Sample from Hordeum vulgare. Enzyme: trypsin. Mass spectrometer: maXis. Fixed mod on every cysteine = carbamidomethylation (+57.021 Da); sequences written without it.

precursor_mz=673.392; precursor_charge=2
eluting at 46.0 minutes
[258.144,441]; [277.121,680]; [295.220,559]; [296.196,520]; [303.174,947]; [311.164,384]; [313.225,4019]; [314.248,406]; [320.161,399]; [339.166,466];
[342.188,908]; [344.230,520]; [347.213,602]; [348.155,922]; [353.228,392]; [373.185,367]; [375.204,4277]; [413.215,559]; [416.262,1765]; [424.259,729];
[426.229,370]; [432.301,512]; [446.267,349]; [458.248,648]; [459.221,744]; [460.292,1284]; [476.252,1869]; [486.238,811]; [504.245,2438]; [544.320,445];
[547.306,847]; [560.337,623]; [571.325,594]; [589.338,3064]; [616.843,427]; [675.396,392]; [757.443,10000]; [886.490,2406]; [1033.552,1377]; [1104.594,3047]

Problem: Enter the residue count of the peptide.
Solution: A total of 12 residues.

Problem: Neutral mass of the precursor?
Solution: 1344.769 Da. Working: subtract the proton mass 1.00728 from the m/z, then multiply by 2.

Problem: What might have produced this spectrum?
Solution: LKAFEPIMLAGR (near certain, 99%)

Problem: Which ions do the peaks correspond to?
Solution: y7 757.443 | b3 313.225 | b5 589.338 | y10 1104.594 | y8 886.490 | internal-KAFE 476.252 | y4 416.262 | y9 1033.552 | b4 460.292 | y3 303.174 | internal-AFE 348.155 | internal-PIM 342.188 | y5 547.306 | internal-FE 277.121 | b5-H2O 571.325 | b3-NH3 296.196 | a4 432.301 | y11²⁺ 616.843

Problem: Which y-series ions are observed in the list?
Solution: y3, y4, y5, y7, y8, y9, y10 and y11.